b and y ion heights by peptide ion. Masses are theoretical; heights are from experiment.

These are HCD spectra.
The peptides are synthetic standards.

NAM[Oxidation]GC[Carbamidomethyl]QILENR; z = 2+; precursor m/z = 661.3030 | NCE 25
175.119 10 y1
186.087 17 b2
289.162 36 y2
333.123 37 b3
390.144 7 b4
418.204 56 y3
466.735 3 y7++
495.245 1 y8++
531.289 73 y4
550.175 6 b5
568.763 78 y9++
604.282 26 y10++
644.373 31 y5
678.233 7 b6
772.431 26 y6
791.317 15 b7
904.402 8 b8
932.462 18 y7
989.483 100 y8
1033.444 5 b9
1136.519 26 y9
1147.487 2 b10
1207.556 1 y10

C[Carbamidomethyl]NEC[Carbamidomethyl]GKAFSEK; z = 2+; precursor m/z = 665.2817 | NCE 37
147.113 79 y1
275.081 100 b2
276.155 20 y2
363.187 91 y3
404.123 70 b3
510.256 51 y4
564.154 14 b4
581.293 76 y5
585.266 14 y10++
709.388 14 y6
766.409 58 y7
820.308 13 b7
926.440 44 y8
1055.483 30 y9

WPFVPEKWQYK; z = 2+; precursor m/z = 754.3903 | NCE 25
147.113 5 y1
284.139 12 b2
310.176 11 y2
431.208 24 b3
438.235 3 y3
489.756 11 y7++
530.276 41 b4
539.290 2 y8++
612.824 11 y9++
624.314 5 y4
661.351 68 y10++
681.338 4 b10++
752.409 7 y5
756.372 2 b6
884.466 2 b7
978.504 100 y7
1070.546 2 b8
1077.573 13 y8
1198.604 4 b9
1224.641 20 y9
1321.694 6 y10
1361.668 3 b10

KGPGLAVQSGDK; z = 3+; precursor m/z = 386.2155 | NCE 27
147.113 12 y1
186.124 1 b2
203.600 2 y4++
227.145 1 b5++
262.140 8 y2
262.663 4 b6++
267.630 4 y5++
283.176 1 b3
312.197 2 b7++
317.164 5 y6++
319.161 17 y3
340.198 15 b4
352.682 1 y7++
376.227 1 b8++
406.193 67 y4
419.743 1 b9++
453.282 44 b5
486.261 1 y10++
505.767 1 b11++
524.319 100 b6
534.252 41 y5
623.388 21 b7
633.320 18 y6
704.357 6 y7
751.446 1 b8
874.463 1 y9

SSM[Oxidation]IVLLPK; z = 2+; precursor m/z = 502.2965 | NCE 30
147.113 42 y1
175.071 21 b2
244.166 100 y2
322.107 21 b3
357.250 32 y3
415.264 20 y7++
435.191 14 b4
458.780 12 y8++
470.334 7 y4
534.259 7 b5
569.402 62 y5
647.343 9 b6
682.486 48 y6
760.427 12 b7
829.522 20 y7

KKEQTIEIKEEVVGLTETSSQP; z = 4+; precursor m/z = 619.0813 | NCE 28
116.071 100 y1
129.102 48 b2++
244.129 15 y2
331.161 7 y3
364.719 4 b6++
418.193 9 y4
429.240 7 b7++
485.940 5 b12+++
575.665 14 b15+++
609.347 16 b16+++
615.346 6 b5
678.872 11 b11++
686.044 6 b18+++
728.406 67 b12++
777.940 27 b13++
806.451 38 b14++
857.473 7 b7
862.993 49 b15++
913.517 24 b16++
970.557 18 b8
978.038 16 b17++
1117.573 7 y11

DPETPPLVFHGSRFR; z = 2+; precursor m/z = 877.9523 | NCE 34
175.119 7 y1
213.087 8 b2
322.187 3 y2
342.130 10 b3
443.177 4 b4
453.738 1 y7++
478.288 1 y3
503.272 1 y8++
540.230 1 b5
559.815 1 y9++
565.320 1 y4
608.341 8 y10++
622.342 4 y5
656.867 53 y11++
707.391 20 y12++
750.367 2 b7
759.401 4 y6
771.912 3 y13++
820.439 100 y14++
849.435 1 b8
906.469 5 y7
1005.538 2 y8
1118.622 1 y9
1215.675 6 y10
1312.727 9 y11
1413.775 1 y12
1542.818 1 y13
1580.786 1 b14